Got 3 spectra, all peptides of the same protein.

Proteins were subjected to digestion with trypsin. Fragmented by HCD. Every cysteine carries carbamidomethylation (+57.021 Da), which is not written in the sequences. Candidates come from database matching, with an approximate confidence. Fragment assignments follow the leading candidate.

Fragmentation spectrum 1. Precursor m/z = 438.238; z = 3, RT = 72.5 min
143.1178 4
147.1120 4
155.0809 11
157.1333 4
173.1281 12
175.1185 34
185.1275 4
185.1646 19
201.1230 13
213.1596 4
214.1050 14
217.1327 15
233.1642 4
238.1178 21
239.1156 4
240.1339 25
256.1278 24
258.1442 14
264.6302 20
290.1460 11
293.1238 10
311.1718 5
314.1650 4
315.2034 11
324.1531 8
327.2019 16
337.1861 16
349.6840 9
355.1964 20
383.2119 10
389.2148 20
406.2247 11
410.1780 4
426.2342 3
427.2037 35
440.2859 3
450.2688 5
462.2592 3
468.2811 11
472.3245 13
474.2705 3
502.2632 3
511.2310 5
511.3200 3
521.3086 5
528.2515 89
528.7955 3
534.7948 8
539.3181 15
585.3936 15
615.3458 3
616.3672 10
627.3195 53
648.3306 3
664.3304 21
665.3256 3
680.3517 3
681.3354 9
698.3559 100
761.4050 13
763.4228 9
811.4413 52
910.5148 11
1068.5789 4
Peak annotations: 155.0809 internal PG, 157.1333 internal IA-CO, 173.1281 internal TV-CO, 175.1185 y_1, 185.1275 internal IA, 185.1646 internal VI-CO, 201.1230 internal TV, 213.1596 internal VI, 214.1050 y_3^2, 217.1327 a_2, 238.1178 internal PGT-H2O, 239.1156 internal TH, 240.1339 internal GTV-H2O, 256.1278 internal PGT, 258.1442 internal GTV, 264.6302 y_4^2, 290.1460 y_2, 314.1650 y_5^2, 349.6840 y_6^2, 355.1964 internal PGTV, 389.2148 y_11^3, 406.2247 y_7^2, 410.1780 y_3-NH3, 427.2037 y_3, 468.2811 internal PGTVI, 474.2705 a_5, 502.2632 b_5, 511.2310 y_4-NH3, 528.2515 y_4, 534.7948 y_10^2, 539.3181 internal PGTVIA, 615.3458 b_6, 627.3195 y_5, 680.3517 y_6-H2O, 681.3354 y_6-NH3, 698.3559 y_6, 811.4413 y_7, 910.5148 y_8, 1068.5789 y_10
Candidate: FPGTVIAVTHDR 0.99

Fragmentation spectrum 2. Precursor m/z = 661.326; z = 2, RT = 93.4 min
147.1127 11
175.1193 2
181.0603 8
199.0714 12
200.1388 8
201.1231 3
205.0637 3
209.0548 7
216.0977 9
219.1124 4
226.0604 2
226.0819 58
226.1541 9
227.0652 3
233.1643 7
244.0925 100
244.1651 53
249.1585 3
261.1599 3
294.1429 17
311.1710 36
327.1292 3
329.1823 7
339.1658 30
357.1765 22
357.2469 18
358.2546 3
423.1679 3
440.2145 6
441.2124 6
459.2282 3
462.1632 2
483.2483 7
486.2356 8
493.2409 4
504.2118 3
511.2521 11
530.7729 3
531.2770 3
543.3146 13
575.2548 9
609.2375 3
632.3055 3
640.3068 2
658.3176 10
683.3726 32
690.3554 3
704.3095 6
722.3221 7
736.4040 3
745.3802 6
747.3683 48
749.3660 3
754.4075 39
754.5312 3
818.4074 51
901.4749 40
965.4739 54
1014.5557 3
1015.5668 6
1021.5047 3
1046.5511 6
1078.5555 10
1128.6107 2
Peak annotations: 147.1127 y_1, 205.0637 internal GM[Oxidation], 216.0977 a_2, 219.1124 internal FA, 226.0819 b_2-H2O, 226.1541 y_2-H2O, 227.0652 b_2-NH3, 233.1643 internal IF-CO, 244.0925 b_2, 244.1651 y_2, 261.1599 internal IF, 329.1823 a_3, 339.1658 b_3-H2O, 357.1765 b_3, 357.2469 y_3, 423.1679 internal FAGM[Oxidation], 483.2483 y_9^2, 486.2356 b_4-H2O, 530.7729 y_10-H2O^2, 531.2770 y_10-NH3^2, 543.3146 y_5, 632.3055 b_6, 683.3726 y_7-CH4SO, 690.3554 y_6, 747.3683 y_7, 754.4075 y_8-CH4SO, 818.4074 y_8, 901.4749 y_9-CH4SO, 965.4739 y_9, 1014.5557 y_10-CH4SO, 1078.5555 y_10, 1128.6107 y_11-CH4SO
Candidate: ENIFAGM[Oxidation]GELPK 0.99

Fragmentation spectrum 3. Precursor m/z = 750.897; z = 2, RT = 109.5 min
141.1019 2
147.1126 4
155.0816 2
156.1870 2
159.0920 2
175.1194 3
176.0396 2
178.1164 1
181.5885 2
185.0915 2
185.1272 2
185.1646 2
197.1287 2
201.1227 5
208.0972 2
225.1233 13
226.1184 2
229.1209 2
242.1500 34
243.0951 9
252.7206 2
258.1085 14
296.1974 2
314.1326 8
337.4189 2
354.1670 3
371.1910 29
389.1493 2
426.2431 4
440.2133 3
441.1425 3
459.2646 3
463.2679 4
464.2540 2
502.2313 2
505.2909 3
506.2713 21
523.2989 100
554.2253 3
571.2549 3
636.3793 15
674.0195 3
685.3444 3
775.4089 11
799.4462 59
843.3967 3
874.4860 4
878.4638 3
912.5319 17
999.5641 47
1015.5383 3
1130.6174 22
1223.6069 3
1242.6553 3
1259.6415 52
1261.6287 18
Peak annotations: 155.0816 internal PG, 175.1194 y_1, 201.1227 internal SI, 225.1233 b_2-NH3, 242.1500 b_2, 258.1085 internal QE, 354.1670 b_3-NH3, 371.1910 b_3, 389.1493 internal QEM, 426.2431 y_4, 502.2313 b_4, 506.2713 y_5-NH3, 523.2989 y_5, 571.2549 b_5-H2O, 636.3793 y_6, 685.3444 y_12-H2O^2, 799.4462 y_7, 912.5319 y_8, 999.5641 y_9, 1130.6174 y_10, 1259.6415 y_11
Candidate: IQEMSIYIPPGPR 0.99

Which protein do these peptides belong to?
Energy-dependent translational throttle protein EttA (ettA, A0A1Z3NA05, Bdellovibrio bacteriovorus).

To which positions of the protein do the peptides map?
ENIFAGMGELPK (89-100), FPGTVIAVTHDR (212-223), IQEMSIYIPPGPR (310-322).

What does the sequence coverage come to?
37/556 residues (7%).